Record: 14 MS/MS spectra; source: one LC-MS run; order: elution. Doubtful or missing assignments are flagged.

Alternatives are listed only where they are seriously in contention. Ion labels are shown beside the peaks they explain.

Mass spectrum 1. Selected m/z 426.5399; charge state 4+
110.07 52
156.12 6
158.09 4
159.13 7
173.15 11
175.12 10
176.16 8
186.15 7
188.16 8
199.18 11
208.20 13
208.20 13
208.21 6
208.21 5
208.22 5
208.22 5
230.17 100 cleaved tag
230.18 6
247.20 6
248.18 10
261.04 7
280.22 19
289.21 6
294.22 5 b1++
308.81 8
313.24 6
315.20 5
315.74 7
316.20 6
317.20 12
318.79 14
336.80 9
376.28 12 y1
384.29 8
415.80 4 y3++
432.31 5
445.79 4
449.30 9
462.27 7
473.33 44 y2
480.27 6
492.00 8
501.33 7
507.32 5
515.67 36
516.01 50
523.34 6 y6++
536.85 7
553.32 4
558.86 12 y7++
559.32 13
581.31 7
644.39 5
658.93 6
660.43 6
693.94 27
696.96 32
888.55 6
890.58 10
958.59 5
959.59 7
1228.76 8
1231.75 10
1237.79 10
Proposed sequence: [TMT6plex]-K[TMT6plex]AGGTK[TMT6plex]PK[TMT6plex]
P(correct): 0.90

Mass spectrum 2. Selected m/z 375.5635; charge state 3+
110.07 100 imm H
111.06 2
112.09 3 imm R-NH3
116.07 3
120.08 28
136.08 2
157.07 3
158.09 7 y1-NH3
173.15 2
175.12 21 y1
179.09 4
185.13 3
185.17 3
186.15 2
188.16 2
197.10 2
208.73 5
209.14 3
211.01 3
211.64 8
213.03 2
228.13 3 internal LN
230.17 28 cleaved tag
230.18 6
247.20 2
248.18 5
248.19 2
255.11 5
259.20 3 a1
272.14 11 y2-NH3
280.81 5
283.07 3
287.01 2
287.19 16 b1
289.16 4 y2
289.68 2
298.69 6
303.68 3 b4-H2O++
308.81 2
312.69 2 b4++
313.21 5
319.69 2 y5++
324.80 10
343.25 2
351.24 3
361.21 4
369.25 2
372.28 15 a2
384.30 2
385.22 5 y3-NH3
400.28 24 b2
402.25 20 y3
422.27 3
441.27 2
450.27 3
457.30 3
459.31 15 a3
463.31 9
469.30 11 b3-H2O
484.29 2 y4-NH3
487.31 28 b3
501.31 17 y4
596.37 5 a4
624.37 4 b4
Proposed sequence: [TMT6plex]-GLSHVLNR
P(correct): 0.99

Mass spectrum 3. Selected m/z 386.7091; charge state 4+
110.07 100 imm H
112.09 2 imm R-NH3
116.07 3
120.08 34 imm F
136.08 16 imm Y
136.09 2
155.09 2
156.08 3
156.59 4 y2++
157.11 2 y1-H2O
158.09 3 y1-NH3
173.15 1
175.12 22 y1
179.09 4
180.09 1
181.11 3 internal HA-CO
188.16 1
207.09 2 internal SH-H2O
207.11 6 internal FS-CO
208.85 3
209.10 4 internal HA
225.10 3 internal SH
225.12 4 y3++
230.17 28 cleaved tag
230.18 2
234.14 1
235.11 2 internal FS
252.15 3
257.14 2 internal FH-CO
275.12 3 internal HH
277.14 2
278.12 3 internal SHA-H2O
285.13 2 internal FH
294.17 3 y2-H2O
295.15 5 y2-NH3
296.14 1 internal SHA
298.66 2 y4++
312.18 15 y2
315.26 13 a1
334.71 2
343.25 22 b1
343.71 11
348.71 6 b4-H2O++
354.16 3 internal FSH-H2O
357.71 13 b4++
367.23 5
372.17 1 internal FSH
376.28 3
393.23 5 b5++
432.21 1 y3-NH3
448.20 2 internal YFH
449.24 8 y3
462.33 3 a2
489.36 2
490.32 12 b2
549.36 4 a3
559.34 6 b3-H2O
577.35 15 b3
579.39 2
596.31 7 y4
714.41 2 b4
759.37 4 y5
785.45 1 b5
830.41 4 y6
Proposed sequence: [TMT6plex]-IFSHAYFHHR
P(correct): 0.99

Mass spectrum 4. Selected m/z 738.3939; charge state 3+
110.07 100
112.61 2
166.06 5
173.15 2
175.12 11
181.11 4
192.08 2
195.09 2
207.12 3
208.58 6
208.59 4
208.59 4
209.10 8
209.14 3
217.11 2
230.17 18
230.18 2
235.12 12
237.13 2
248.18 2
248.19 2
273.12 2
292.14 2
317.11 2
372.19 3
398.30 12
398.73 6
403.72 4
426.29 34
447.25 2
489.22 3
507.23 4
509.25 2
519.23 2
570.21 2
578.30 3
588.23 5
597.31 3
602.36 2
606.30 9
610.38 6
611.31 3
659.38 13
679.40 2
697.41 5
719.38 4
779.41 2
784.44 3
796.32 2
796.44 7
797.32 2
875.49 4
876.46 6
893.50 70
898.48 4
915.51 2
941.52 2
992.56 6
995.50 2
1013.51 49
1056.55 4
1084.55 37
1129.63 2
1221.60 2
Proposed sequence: no reliable match

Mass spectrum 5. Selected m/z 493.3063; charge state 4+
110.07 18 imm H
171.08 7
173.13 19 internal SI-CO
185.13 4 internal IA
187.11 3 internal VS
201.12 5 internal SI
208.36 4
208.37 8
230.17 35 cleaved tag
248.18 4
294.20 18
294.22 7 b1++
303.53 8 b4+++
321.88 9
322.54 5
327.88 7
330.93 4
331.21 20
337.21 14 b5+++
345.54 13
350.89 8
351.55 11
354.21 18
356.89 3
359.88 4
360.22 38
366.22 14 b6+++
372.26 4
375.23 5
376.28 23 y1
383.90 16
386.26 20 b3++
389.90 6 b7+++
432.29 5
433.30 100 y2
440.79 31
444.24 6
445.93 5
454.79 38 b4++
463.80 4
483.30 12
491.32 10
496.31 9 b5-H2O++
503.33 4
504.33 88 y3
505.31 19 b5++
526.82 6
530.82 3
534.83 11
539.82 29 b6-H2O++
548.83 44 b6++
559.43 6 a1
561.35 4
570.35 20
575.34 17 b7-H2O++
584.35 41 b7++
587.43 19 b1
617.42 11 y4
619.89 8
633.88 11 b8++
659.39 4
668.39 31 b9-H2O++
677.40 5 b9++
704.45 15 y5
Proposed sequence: [TMT6plex]-K[TMT6plex]PSHTSAVSIAGK[TMT6plex]
P(correct): 0.99

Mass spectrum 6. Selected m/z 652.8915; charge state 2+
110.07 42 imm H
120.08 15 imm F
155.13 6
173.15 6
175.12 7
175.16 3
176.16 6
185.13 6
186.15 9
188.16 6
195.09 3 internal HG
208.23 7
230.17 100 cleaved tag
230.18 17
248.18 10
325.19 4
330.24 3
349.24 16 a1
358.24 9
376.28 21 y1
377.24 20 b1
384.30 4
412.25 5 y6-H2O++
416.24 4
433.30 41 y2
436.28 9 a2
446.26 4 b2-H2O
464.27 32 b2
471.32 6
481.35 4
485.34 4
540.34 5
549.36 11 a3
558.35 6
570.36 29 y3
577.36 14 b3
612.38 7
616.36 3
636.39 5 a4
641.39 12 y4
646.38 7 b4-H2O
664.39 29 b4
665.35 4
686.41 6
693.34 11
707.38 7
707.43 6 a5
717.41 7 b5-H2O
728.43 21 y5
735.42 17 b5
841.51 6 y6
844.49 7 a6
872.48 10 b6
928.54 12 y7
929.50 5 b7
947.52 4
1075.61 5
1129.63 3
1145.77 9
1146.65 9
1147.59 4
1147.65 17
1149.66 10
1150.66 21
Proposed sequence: [TMT6plex]-FSISAHGK[TMT6plex]
P(correct): 0.99

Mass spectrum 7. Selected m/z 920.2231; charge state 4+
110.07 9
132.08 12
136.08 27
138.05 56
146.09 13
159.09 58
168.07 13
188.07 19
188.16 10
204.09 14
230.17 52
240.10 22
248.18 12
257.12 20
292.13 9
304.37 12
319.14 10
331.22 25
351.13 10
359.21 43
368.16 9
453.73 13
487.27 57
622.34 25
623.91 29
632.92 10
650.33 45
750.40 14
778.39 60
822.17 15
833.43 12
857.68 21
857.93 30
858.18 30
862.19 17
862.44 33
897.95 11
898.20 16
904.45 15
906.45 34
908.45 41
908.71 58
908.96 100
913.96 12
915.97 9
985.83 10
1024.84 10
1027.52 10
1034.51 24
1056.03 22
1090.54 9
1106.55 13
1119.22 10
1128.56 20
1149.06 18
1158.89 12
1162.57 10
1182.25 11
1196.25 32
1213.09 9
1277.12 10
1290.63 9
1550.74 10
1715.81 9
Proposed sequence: no reliable match

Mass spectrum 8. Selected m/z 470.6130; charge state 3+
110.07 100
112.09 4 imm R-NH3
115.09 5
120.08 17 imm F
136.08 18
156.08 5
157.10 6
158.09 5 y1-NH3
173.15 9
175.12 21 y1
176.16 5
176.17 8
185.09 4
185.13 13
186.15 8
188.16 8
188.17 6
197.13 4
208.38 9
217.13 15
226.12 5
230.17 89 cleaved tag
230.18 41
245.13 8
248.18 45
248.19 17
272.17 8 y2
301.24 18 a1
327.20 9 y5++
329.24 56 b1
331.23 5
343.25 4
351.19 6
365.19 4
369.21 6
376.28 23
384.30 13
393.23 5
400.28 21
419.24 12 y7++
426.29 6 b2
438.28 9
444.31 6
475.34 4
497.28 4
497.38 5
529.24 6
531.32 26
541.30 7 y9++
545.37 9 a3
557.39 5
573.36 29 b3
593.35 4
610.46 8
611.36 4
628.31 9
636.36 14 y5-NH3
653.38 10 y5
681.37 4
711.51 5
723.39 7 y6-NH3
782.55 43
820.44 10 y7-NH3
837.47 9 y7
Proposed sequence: [TMT6plex]-VPFPSPQRPR
P(correct): 0.99

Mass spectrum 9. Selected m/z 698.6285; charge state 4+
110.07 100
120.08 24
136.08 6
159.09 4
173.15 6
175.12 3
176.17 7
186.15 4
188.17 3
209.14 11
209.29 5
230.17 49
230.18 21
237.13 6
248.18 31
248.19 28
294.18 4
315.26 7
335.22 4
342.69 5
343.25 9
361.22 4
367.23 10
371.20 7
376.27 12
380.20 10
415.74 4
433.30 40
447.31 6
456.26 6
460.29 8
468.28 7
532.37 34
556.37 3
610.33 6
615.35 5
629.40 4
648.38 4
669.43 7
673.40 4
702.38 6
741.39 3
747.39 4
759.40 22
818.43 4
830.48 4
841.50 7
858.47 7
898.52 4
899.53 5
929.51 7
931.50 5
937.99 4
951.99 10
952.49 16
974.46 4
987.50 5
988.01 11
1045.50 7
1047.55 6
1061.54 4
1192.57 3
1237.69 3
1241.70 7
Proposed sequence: none found

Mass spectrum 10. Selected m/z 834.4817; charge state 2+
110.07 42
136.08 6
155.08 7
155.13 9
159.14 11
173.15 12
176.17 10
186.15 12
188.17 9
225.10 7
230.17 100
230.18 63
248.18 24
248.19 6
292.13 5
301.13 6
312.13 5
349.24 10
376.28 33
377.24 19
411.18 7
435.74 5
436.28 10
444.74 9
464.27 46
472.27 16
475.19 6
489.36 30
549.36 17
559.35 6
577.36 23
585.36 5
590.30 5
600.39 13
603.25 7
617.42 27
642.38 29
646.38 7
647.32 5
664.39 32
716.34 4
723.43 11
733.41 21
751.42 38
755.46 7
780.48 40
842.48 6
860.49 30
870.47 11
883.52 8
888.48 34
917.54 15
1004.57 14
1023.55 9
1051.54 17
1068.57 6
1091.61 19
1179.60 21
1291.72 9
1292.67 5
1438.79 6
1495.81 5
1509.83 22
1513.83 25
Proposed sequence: no reliable match

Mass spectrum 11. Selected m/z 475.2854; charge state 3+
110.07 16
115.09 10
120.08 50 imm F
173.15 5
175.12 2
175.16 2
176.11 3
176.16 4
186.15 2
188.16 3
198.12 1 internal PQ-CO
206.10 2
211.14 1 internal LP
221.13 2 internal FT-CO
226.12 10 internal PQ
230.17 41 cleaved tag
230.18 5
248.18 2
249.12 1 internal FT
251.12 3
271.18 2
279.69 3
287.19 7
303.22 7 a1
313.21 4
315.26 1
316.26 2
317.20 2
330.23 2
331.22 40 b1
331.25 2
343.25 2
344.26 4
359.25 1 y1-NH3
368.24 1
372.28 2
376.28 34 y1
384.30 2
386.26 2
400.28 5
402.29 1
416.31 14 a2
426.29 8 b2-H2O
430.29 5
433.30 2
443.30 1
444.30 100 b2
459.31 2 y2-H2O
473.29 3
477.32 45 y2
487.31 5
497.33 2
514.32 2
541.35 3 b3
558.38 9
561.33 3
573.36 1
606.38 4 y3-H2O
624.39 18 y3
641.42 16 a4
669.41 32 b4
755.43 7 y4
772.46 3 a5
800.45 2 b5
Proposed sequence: [TMT6plex]-TLPQMFTK[TMT6plex]
P(correct): 0.99

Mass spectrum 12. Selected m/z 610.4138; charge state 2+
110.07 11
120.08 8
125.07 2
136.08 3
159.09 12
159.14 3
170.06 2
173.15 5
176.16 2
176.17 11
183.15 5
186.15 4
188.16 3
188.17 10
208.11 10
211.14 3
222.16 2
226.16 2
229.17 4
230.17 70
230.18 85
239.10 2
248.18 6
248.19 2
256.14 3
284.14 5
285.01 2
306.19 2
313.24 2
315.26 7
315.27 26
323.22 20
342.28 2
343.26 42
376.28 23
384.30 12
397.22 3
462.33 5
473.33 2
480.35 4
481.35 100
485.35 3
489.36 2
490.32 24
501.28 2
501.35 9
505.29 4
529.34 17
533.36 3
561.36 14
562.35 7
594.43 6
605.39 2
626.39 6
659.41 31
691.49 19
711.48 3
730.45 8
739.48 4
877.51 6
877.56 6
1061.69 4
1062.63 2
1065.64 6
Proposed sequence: no reliable match

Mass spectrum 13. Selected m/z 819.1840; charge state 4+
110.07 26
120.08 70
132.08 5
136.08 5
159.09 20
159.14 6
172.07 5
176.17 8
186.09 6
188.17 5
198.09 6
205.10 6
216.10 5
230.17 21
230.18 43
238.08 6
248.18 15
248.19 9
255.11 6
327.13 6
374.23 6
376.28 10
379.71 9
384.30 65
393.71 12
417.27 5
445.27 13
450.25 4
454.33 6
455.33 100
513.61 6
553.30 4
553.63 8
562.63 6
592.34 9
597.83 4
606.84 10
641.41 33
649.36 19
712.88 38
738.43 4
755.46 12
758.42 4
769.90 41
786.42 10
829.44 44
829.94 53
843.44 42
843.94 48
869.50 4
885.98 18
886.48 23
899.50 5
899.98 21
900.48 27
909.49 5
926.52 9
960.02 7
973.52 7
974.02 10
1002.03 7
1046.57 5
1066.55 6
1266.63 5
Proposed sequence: unknown

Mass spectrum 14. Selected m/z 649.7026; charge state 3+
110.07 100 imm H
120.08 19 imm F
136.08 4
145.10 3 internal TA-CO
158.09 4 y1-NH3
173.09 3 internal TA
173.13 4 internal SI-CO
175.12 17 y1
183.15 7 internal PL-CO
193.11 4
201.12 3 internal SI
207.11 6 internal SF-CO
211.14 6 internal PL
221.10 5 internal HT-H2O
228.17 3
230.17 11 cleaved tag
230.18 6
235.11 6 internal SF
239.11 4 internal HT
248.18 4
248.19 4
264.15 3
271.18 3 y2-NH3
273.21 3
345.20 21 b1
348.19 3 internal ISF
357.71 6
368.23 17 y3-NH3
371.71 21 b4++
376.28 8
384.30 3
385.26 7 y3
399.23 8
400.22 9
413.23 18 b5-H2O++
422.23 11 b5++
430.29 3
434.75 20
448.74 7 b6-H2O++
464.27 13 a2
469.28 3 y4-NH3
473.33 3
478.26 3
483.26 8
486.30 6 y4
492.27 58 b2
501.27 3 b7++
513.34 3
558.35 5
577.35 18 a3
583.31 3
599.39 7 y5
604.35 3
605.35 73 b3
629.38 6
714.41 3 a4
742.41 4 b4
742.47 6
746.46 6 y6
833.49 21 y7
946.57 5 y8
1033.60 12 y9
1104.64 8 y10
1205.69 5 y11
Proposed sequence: [TMT6plex]-DFIHTASISFLTPLR
P(correct): 0.99

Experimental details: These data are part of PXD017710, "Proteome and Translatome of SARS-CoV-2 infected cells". The sample comes from Homo sapiens. Experimental condition: run type: fraction series; material: cells; fraction: 8. enzyme=trypsin. Which instrument and fragmentation? Q Exactive HF and HCD.